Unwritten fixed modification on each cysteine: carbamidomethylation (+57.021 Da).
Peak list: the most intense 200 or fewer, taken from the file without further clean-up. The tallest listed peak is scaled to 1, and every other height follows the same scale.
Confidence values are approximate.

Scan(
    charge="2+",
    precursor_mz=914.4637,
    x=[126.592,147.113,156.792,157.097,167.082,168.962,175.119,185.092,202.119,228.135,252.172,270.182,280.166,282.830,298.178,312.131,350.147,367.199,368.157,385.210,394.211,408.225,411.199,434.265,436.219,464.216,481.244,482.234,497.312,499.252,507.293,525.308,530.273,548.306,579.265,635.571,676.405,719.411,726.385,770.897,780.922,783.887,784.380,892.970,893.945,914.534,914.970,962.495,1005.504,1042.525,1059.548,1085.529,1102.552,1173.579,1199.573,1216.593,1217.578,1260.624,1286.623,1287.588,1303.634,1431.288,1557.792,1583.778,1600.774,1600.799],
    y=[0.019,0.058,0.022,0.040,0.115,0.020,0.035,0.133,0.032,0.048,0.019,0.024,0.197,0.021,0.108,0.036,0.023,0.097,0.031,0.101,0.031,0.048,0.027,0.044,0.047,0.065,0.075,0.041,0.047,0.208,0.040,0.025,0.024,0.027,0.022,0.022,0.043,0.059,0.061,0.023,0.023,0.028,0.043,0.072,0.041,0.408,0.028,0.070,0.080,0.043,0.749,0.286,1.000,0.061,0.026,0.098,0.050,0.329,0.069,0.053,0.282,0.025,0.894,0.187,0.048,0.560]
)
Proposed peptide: AGVPSISNPGGGDK[+43.0058]NSTVK
Match confidence: probable
Alternatives: nothing close
PTMs: carbamylation on K14
Calculated mass: 1826.9123 Da
Precursor mass error: +0.3 ppm
Cleavages seen: 9 of 18
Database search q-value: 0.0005
Precursor neutral mass: 1826.913 Da
Order not shown by the fragments: A1-V3, P4-I6, G10-D13, S16-V18
Interpreted peaks:
m/z 1102.552: y11
m/z 1600.799: y16
m/z 1085.529: y11-17
m/z 1303.634: y13
m/z 499.252: internal-PSISN
m/z 280.166: internal-PSI-18
m/z 1583.778: y16-17
m/z 185.092: internal-PS
m/z 167.082: internal-PS-18
m/z 298.178: internal-PSI
m/z 385.210: internal-PSIS
m/z 1216.593: y12
m/z 1005.504: y10
m/z 1286.623: y13-17
m/z 726.385: b8
m/z 719.411: y6
m/z 147.113: y1
m/z 1217.578: y12 iso1
m/z 228.135: b3
m/z 497.312: a6
m/z 434.265: y4
m/z 157.097: internal-GV
m/z 507.293: b6-18
m/z 394.211: b5-18
m/z 548.306: y5
m/z 1199.573: y12-17
m/z 525.308: b6

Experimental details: Species sampled: Enterobacter cloacae. Sample details: strain: ATCC 23355; material: cell lysate; extract: streptavidin enrichment of click-labelled proteins. The peptides come from proteins digested with trypsin. Analysis was carried out on Q Exactive Plus. Multiply charged fragments may be listed at their singly charged m/z, since the data were charge-deconvoluted.